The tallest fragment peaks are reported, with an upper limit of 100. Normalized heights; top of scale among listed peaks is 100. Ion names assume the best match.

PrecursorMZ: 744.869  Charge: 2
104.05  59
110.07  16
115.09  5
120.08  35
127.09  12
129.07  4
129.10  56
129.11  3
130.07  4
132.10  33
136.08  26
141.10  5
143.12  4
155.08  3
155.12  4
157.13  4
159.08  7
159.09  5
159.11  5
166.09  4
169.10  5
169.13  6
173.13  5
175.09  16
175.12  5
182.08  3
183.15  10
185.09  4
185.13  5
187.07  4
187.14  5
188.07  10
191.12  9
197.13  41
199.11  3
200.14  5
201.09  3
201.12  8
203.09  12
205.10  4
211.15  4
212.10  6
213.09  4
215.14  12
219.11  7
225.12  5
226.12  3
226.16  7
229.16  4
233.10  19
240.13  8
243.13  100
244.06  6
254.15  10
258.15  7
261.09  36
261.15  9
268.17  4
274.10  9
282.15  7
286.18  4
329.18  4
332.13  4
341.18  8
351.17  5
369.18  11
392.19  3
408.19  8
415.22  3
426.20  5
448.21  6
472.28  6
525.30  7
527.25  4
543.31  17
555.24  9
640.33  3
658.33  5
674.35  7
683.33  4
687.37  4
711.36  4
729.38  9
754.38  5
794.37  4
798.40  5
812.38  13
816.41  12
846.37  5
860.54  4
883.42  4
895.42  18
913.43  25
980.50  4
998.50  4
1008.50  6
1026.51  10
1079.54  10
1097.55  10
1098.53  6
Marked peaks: 104.05 is M immonium, 132.10 is y1, 240.13 is internal-GIS-18, 243.13 is y2-18, 254.15 is a3, 258.15 is internal-GIS, 261.15 is y2, 268.17 is internal-TLA-18, 274.10 is internal-SGE, 282.15 is b3, 286.18 is internal-TLA, 332.13 is internal-AME, 341.18 is a4, 351.17 is b4-18, 369.18 is b4, 392.19 is y3, 408.19 is b5-18, 415.22 is internal-ETLA, 426.20 is b5, 448.21 is b9-18^2+, 472.28 is internal-KETL, 527.25 is a6, 555.24 is b6, 683.33 is b7, 794.37 is b8-18, 812.38 is b8, 895.42 is b9-18, 913.43 is b9, 1008.50 is b10-18, 1026.51 is b10, 1079.54 is b11-18, 1097.55 is b11
First choice: (pyro)-QGISGEKETLAMEL, very high
PTMs: cyclisation to pyroglutamate on the N-terminus | Elemental formula: C63H105N15O24S | Calculated monoisotopic mass: 1487.7178 Da | Matched intensity: 42% | Backbone bonds with an ion: 11 of 13 | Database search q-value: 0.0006 | Observed mass: 1487.723 Da | Residues the ladder does not order: Q1-I3

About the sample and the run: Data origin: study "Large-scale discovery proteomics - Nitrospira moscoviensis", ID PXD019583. Derived from Nitrospira moscoviensis. Experimental condition: strain: M-1; genome: NZ_CP011801.1; material: cells; medium: NOB mineral salts medium with nitrite; setting: membrane bioreactor, steady state; extract: membrane protein fraction (DDM solubilised). Cleaved with chymotrypsin. The instrument used was Q Exactive.